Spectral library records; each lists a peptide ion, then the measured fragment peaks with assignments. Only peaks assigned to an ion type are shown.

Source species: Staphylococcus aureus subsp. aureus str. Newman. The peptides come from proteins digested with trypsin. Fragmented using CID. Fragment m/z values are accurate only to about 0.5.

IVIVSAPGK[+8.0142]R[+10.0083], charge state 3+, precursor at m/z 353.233
317.6   61 y6^2
367.1   100 y7^2
423.4   59 y8^2
Posterior probability: 0.90

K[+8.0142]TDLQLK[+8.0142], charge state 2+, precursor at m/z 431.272
137.1   5 y1-H2O
268.2   1 y2
353.2   2 b3
422.2   100 parent-H2O^2
509.4   5 y4
624.4   9 y5
689.4   2 b6-H2O
725.5   27 y6
Posterior probability: 0.99